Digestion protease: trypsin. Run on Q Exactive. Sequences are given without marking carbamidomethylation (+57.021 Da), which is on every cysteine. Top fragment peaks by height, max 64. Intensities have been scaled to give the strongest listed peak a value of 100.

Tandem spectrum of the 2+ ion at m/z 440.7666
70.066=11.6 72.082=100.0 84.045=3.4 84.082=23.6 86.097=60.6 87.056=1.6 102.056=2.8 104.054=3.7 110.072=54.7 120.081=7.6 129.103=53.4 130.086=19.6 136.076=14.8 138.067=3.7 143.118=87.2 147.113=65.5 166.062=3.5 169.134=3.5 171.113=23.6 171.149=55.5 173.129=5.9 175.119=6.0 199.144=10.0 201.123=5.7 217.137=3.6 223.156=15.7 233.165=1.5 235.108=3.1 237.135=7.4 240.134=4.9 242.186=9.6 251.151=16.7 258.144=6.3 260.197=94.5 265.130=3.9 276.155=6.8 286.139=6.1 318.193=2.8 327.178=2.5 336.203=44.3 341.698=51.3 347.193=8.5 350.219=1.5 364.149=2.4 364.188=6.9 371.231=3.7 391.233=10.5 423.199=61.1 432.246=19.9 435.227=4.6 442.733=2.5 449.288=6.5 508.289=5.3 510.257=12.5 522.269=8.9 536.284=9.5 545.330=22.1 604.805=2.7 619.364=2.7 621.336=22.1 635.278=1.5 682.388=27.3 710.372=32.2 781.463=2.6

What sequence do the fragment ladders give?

The 2+ precursor ion, m/z 440.7666, has neutral mass 879.519 Da.

y series, C-terminal end first, starting from the mass of water plus a proton (19.018):
y1 147.113: +128.095 = K
y2 260.197: +113.084 = L/I
y4 432.246: +172.049 = a gap, perhaps D + G
y5 545.330: +113.084 = L/I
y6 682.388: +137.058 = H
y7 781.463: +99.075 = V
End of the y ladder to MH+: 99.06 = V

b ions, from the N-terminus, starting at a proton (1.007):
b2 199.144: +198.137 = possibly V + V
b3 336.203: +137.059 = H
b4 449.288: +113.085 = L/I
b6 621.336: +172.048 = a gap, perhaps D + G
Taking water and the last b ion from MH+ leaves 241.18 = a gap, perhaps K + L/I

What the steps support is VVHL[gap 172.048]LK; they leave the rest open. Any L could be I.

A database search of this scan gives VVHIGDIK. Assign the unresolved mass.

The gap of 172.048 is GD, calculated 172.048.
Its calculated mass is 879.518 Da, and the precursor gives 879.519.

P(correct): 99%
Peak identities:
- 72.082: imm V
- 260.197: y(2)+
- 143.118: int IG-CO
- 147.113: y(1)+
- 423.199: int HIGD
- 86.097: imm L/I
- 171.149: a(2)+
- 110.072: imm H
- 129.103: y(1)-H2O+
- 341.698: y(6)++
- 336.203: b(3)+
- 682.388: y(6)+
- 84.082: imm K-NH3
- 171.113: int IG
- 545.330: y(5)+
- 621.336: b(6)+
- 432.246: y(4)+
- 130.086: y(1)-NH3+
- 251.151: int HI
- 223.156: int HI-CO
- 391.233: y(7)++
- 199.144: b(2)+
- 242.186: y(2)-H2O+
- 237.135: int VH
- 449.288: b(4)+
- 286.139: int IGD
- 318.193: b(3)-H2O+
- 781.463: y(7)+
- 350.219: int VHI